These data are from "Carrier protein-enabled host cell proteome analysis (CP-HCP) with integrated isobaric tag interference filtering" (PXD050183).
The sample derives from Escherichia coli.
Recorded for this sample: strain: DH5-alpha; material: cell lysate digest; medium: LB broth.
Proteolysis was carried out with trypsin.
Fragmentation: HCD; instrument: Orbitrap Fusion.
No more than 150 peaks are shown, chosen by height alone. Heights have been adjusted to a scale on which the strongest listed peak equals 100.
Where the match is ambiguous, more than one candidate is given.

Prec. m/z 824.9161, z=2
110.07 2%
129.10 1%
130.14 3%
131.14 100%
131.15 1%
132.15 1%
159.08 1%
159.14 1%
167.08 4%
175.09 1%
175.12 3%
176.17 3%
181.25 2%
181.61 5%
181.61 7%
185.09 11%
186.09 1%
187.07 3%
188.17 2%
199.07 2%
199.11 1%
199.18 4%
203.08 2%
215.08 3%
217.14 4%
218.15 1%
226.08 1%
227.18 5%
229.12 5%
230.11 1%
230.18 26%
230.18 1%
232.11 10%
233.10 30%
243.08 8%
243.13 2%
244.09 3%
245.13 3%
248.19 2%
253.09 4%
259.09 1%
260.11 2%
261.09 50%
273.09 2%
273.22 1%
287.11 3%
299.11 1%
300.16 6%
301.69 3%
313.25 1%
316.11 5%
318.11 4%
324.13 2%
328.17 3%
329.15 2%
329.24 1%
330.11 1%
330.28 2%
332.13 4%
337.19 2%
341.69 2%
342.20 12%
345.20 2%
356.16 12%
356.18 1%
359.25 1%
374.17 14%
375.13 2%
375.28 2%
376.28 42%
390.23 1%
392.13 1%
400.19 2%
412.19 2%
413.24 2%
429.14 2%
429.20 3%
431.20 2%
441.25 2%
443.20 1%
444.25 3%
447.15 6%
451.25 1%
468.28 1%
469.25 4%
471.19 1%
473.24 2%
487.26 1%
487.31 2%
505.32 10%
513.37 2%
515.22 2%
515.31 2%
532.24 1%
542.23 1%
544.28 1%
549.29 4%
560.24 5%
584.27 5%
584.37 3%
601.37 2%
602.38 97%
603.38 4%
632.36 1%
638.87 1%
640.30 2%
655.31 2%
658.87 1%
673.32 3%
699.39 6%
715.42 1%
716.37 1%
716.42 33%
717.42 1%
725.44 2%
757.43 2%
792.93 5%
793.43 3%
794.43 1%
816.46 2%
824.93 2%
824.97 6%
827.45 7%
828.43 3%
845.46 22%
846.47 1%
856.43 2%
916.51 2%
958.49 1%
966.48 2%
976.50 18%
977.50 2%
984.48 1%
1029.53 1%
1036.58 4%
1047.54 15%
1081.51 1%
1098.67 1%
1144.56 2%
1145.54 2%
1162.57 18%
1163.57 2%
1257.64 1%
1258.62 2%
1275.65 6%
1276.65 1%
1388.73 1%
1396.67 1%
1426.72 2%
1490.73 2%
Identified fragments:
376.28: y1 +K[TMT6plex]
505.32: y2 +E
602.38: y3 +P
716.42: y4 +N
845.46: y5 +E
976.50: y6 +M
1047.54: y7 +A
1162.57: y8 +D
1275.65: y9 +L
1388.73: y10 +L
261.09: b2 +EM
374.17: b3 +L
487.26: b4 +L
673.32: b6 +DA
359.25: y1-NH3
487.31: y2-H2O
584.37: y3-H2O
699.39: y4-NH3
827.45: y5-H2O
828.43: y5-NH3
958.49: y6-H2O
1029.53: y7-H2O
1144.56: y8-H2O
1145.54: y8-NH3
1257.64: y9-H2O
1258.62: y9-NH3
243.08: b2-H2O
356.16: b3-H2O
469.25: b4-H2O
584.27: b5-H2O
655.31: b6-H2O
233.10: a2
159.08: DA-CO internal
175.09: AM-CO internal
187.07: DA internal
199.18: LL-CO internal
203.08: AM internal
217.14: ML-CO internal
226.08: EN-H2O internal
227.18: LL internal
229.12: LD internal
244.09: EN internal
245.13: ML internal
300.16: LDA internal
318.11: DAM internal
332.13: AME internal
342.20: LLD internal
375.13: MEN internal
413.24: LLDA internal
431.20: LDAM internal
447.15: DAME internal
473.24: MLLD internal
130.14: tag reporter
131.14: tag reporter
131.15: tag reporter
132.15: tag reporter isotope
603.38: y3 isotope
717.42: y4 isotope
846.47: y5 isotope
977.50: y6 isotope
1163.57: y8 isotope
1276.65: y9 isotope
First choice: EMLLDAMENPEK[TMT6plex]
ID confidence: 0.99
Other possibilities: none close
Molecular formula: C67[13C]4H118N15[15N]O24S2 | Theoretical neutral mass: 1647.8051 Da | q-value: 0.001 | Protein's organism: Escherichia coli | Stretches of unproven order: E1-M2